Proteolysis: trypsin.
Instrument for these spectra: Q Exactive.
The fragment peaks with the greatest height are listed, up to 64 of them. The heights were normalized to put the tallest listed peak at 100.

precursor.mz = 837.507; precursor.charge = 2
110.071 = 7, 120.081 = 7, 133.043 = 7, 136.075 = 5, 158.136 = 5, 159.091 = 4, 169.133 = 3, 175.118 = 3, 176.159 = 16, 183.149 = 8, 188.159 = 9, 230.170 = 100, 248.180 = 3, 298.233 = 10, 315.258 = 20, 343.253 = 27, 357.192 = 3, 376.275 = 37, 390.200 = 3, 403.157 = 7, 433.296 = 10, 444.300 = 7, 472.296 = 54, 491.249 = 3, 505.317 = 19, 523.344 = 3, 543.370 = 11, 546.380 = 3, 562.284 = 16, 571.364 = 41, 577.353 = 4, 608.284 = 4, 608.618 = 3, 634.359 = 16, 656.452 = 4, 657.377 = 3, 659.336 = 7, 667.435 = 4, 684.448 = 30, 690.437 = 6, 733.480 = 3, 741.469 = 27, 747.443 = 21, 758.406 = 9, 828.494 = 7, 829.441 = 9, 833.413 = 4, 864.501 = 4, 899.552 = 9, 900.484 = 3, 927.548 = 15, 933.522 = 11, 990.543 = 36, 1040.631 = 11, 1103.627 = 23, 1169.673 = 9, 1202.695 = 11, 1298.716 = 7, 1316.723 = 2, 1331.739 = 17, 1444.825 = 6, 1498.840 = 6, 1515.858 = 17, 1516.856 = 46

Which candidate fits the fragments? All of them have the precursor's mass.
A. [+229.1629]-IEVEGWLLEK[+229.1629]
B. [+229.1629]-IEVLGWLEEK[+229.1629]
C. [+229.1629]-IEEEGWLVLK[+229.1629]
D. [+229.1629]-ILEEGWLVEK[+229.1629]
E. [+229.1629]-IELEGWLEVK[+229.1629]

B
Per candidate, the matched b and y ions number 10 for A, 18 for B, 7 for C, 6 for D and 6 for E.

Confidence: probable, 90%
Identified fragments: 159.091 (W immonium) | 230.170 (cleaved tag) | 315.258 (a1) | 343.253 (b1) | 357.192 (int LGW) | 376.275 (y1) | 444.300 (a2) | 472.296 (b2) | 505.317 (y2) | 543.370 (a3) | 571.364 (b3) | 634.359 (y3) | 656.452 (a4) | 684.448 (b4) | 741.469 (b5) | 747.443 (y4) | 828.494 (parent-18^2) | 899.552 (a6) | 927.548 (b6) | 933.522 (y5) | 990.543 (y6) | 1040.631 (b7) | 1103.627 (y7) | 1169.673 (b8) | 1202.695 (y8) | 1298.716 (b9) | 1331.739 (y9)